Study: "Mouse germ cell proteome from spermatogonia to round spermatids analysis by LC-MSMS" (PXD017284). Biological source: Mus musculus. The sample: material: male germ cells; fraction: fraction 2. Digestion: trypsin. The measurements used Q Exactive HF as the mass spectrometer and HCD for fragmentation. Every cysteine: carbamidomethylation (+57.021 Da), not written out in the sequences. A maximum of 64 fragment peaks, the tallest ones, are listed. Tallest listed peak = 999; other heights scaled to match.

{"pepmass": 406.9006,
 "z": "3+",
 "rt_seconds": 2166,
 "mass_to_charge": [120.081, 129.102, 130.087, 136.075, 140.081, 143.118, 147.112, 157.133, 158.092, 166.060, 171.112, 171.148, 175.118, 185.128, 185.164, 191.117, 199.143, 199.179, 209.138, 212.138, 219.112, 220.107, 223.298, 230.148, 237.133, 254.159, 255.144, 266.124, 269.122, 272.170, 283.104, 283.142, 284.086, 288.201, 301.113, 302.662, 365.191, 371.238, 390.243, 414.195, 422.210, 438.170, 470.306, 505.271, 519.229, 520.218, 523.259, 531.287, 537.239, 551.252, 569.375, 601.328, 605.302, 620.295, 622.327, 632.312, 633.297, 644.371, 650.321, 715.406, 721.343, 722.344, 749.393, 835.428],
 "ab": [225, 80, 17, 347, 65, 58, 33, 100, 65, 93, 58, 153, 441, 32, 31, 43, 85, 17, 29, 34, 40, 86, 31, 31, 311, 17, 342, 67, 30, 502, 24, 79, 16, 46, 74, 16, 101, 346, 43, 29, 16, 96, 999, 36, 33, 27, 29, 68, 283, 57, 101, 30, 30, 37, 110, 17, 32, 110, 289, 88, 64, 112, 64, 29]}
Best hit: VHQGDLVVVPR
Confidence: very high
Other contenders: none in contention
Modified residues: none
Calculated monoisotopic mass: 1217.6881 Da
Mass error: -6.6 ppm
Matched intensity: 67%
Protein match: Glycerol-3-phosphate acyltransferase 2, mitochondrial (Gpat2, Q14DK4)
Neutral mass: 1217.680 Da
Residues whose order the peaks leave open: V1-H2
Fragment annotation: {"y1-NH3+": 158.092, "int(VV-CO)": 171.148, "y1+": 175.118, "int(VV)": 199.143, "a2+": 209.138, "b2+": 237.133, "y2-H2O+": 254.159, "y2-NH3+": 255.144, "int(HQ)": 266.124, "b5++": 269.122, "y2+": 272.170, "int(QGD)": 301.113, "b3+": 365.191, "y3+": 371.238, "y7-H2O++": 390.243, "int(QGDL)": 414.195, "b4+": 422.210, "int(HQGD)": 438.170, "y4+": 470.306, "b5-H2O+": 519.229, "b5+": 537.239, "y5+": 569.375, "a6+": 622.327, "b6-H2O+": 632.312, "b6-NH3+": 633.297, "b6+": 650.321, "b7+": 749.393}